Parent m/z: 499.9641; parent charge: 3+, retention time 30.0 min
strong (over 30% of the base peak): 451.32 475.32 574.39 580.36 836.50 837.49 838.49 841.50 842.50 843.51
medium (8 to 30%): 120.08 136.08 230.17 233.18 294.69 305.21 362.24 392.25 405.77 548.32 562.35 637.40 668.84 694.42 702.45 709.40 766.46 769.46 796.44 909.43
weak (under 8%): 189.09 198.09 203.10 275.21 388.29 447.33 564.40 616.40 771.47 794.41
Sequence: [TMTpro]-GIVQSEEK[TMTpro] - 0.99
Modifications: a TMTpro tag on the N-terminus and a TMTpro tag on K8; Precursor error: +0.6 ppm; Share of listed intensity explained: 34%; Source protein: Exocyst complex component 4 (Exoc4, O35382); Position in protein: 626-633; Taxon: Mus musculus; Measured neutral mass: 1496.870 Da
Fragment matches: 305.21: cleaved tag, 362.24: b1, 447.33: a2, 451.32: y1, 475.32: b2, 562.35: y2-H2O, 574.39: b3, 580.36: y2, 702.45: b4, 709.40: y3, 771.47: b5-H2O, 796.44: y4

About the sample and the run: The material is from Mus musculus. Sample conditions: extract: streptavidin-enriched biotinylated proteins; fraction: fraction 4. Digest: trypsin. The method of fragmentation was HCD.